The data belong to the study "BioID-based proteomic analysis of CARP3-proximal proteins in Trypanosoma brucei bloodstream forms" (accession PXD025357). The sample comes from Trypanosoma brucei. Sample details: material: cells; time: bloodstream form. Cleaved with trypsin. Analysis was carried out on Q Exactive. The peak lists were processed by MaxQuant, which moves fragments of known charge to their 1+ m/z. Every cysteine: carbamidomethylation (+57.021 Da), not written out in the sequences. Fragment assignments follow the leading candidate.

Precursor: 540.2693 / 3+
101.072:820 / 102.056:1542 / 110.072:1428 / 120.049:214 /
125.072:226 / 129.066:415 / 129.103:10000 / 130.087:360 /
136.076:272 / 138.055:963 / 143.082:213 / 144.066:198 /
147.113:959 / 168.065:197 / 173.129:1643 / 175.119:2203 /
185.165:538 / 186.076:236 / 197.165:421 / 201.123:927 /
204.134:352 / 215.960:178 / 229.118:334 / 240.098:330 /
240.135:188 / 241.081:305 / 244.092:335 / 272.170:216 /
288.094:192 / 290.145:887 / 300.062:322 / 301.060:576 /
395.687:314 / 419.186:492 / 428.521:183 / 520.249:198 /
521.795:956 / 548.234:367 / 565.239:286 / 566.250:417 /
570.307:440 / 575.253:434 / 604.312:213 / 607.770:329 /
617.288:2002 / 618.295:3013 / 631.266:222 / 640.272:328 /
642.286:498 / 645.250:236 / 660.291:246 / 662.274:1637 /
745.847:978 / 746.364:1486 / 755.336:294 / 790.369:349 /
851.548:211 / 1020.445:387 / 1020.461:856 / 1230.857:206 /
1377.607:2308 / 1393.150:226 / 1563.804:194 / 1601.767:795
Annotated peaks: 102.056 E immonium; 175.119 y1; 290.145 y2; 395.687 y6++; 419.186 y3; 548.234 y4; 566.250 y9-H2O++; 575.253 y9++; 631.266 y10-NH3++; 645.250 y5-NH3; 662.274 y5; 745.847 y12++; 790.369 y6; 1020.461 y8; 1377.607 y11
Putative peptide: KLVEETEKNEEDR, probability 0.99
Calculated monoisotopic mass: 1617.7846 Da | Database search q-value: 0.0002 | Neutral mass: 1617.786 Da | Residues whose order the peaks leave open: V3-E4, T6-E7